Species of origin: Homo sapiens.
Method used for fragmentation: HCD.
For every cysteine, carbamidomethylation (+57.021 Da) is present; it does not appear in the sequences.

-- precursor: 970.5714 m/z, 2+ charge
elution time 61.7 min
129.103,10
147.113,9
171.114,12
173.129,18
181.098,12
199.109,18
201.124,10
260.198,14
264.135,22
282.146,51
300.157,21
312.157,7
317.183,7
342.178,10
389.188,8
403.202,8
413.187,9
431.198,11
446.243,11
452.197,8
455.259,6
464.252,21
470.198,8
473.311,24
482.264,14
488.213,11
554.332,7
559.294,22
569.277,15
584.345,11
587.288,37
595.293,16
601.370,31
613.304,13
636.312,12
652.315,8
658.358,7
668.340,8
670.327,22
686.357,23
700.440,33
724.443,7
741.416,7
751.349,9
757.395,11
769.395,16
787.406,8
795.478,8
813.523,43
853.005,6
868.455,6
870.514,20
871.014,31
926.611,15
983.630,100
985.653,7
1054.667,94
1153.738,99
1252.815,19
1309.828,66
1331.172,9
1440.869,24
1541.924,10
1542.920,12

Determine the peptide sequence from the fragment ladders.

Given a precursor m/z of 970.5714 and a charge of 2+, the neutral mass equals 1939.128 Da.

y ions, from the C-terminus, starting at water plus a proton (19.018):
y1 147.113: +128.095 = K
y2 260.198: +113.085 = L/I
y4 473.311: +213.113 = a gap that could be G + R, or N + V
y5 601.370: +128.059 = Q
y6 700.440: +99.070 = V
y7 813.523: +113.083 = L/I
y8 926.611: +113.088 = L/I
y9 983.630: +57.019 = G
y10 1054.667: +71.037 = A
y11 1153.738: +99.071 = V
y12 1252.815: +99.077 = V
y13 1309.828: +57.013 = G
y14 1440.869: +131.041 = M
y15 1541.924: +101.055 = T
Beyond the last y ion, up to the whole peptide (MH+): 398.21 = residues left unassigned

b series, reading in from the N-terminus, initial value a proton (1.007):
b2 201.124: +200.117 = a gap that could be L/I + S, or T + V
b(n) 787.406: +586.282 = residues left unassigned

Joining the ladders at b 201.124 and y 1541.924: 198.09 = a gap that could be P + T

What the steps support is <gap 200.117><gap 198.09>TMGVVAGLLVQ<gap 213.113>LK; they leave the rest open. Mass does not tell L from I, so L stands for either.

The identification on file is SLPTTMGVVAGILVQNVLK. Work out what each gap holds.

200.117 = SL (calculated 200.116)
198.09 = PT (calculated 198.100)
213.113 = NV (calculated 213.111)
The whole peptide comes to 1939.118 Da, against 1939.128 measured.

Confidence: confident, 99%
Peak assignments: y1-H2O (129.10), y1 (147.11), int. VA (171.11), a2 (173.13), int. PT-H2O (181.10), int. PT (199.11), b2 (201.12), y2 (260.20), int. PTT-H2O (282.15), int. PTT (300.16), int. VQN (342.18), int. TMGV (389.19), int. PTTM (431.20), y4 (473.31), b5-H2O (482.26), y5-NH3 (584.35), int. PTTMGV (587.29), y5 (601.37), b6-H2O (613.30), b7-H2O (670.33), y6 (700.44), b8-H2O (769.40), b8 (787.41), y7 (813.52), y17²⁺ (870.51), y17²⁺ isotope (871.01), y8 (926.61), y9 (983.63), y10 (1054.67), y11 (1153.74), y12 (1252.82), y13 (1309.83), y14 (1440.87), y15 (1541.92), y15 isotope (1542.92)